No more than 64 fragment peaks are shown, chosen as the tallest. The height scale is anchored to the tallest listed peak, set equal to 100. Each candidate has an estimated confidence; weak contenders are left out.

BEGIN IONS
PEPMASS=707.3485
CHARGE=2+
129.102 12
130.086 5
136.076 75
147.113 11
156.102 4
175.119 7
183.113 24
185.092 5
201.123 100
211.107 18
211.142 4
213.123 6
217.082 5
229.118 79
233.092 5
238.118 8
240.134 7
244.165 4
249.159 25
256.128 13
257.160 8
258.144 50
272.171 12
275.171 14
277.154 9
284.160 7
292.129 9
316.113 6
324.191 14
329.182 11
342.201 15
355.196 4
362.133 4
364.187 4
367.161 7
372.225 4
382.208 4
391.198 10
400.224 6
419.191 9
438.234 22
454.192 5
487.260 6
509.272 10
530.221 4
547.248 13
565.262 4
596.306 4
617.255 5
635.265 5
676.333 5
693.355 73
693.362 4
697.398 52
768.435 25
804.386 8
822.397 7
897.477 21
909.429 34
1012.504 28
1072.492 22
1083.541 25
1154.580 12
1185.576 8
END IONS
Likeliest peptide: EVLYSEPSAYQK
ID confidence: firm, 99%
Formula: C64H96N14O22
Theoretical neutral mass: 1412.6824 Da
Mass error: +0.1 ppm
Intensity explained: 68%
Cleavages seen: 10 of 11
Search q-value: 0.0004
Measured neutral mass: 1412.682 Da
Fragment annotation:
147.113  y(1)
275.171  y(2)
438.234  y(3)
509.272  y(4)
596.306  y(5)
693.355  y(6)
822.397  y(7)
909.429  y(8)
1072.492  y(9)
1185.576  y(10)
229.118  b(2)
342.201  b(3)
129.102  y(1)-H2O
130.086  y(1)-NH3
257.160  y(2)-H2O
258.144  y(2)-NH3
676.333  y(6)-NH3
804.386  y(7)-H2O
211.107  b(2)-H2O
324.191  b(3)-H2O
201.123  a(2)
185.092  internal PS
217.082  internal SE
238.118  internal PSA-H2O
249.159  internal LY-CO
256.128  internal PSA
277.154  internal LY
292.129  internal YQ
364.187  internal LYS
419.191  internal PSAY
547.248  internal PSAYQ
136.076  imm Y

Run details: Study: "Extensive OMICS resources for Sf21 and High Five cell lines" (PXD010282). The study covers Spodoptera frugiperda and Trichoplusia ni. Sample details: strain: Sf21; material: cells; extract: tryptic peptides, high pH reversed-phase prefractionated; method: MaxQuant Andromeda peak list, HCD FTMS. For digestion, trypsin was used. Fragment m/z values are singly charged equivalents where a charge could be assigned, and as recorded otherwise.